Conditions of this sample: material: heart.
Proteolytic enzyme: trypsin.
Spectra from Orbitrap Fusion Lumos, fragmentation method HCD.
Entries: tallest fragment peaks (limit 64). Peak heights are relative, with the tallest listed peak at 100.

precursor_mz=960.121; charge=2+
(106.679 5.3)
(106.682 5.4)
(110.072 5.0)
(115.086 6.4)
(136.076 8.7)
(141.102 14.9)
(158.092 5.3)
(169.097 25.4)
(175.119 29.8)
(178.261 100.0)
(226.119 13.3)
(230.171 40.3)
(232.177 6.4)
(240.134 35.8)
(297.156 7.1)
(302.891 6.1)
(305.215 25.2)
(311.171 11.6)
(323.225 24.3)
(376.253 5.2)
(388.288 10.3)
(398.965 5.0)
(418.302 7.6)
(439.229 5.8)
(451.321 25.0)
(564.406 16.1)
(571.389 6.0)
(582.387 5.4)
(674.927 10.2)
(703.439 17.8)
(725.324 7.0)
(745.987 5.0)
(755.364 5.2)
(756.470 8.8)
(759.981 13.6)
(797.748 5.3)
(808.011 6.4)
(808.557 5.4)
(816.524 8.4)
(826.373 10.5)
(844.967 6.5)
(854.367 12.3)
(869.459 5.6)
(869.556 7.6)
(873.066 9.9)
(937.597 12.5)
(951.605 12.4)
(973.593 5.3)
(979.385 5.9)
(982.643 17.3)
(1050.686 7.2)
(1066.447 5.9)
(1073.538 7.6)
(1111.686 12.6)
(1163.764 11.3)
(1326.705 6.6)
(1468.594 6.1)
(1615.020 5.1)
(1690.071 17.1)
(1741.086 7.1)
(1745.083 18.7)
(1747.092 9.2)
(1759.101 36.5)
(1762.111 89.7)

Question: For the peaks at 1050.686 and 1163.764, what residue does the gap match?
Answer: Gap of 113.078 observed, consistent with residue mass 113.084 for leucine or isoleucine (L/I).

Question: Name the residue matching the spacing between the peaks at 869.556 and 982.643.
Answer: The match is leucine or isoleucine (L/I): gap 113.087, residue mass 113.084.

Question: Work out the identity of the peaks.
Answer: y1-NH3 158.092 | y1 175.119 | cleaved tag 305.215 | b1 376.253 | y5 571.389 | b7(2+) 674.927 | b8(2+) 703.439 | y7 756.470 | b9(2+) 759.981 | b10-NH3(2+) 808.011 | b2 808.557 | b10(2+) 816.524 | y8 869.556 | b11(2+) 873.066 | b3 937.597 | prec-NH3(2+) 951.605 | y9 982.643 | b4 1050.686 | y10 1111.686 | b5 1163.764 | b10-NH3 1615.020

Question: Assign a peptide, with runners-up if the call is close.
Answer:
  [+304.2071]-AK[+304.2071]ELLGQGLLLR [99%]

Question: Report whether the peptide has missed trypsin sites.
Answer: 1; cleavage was missed after K2.

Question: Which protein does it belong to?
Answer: Eukaryotic translation initiation factor 3 subunit C (Eif3c, Q8R1B4), residues 640 to 651.

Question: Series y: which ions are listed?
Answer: y1, y5, y7, y8, y9 and y10.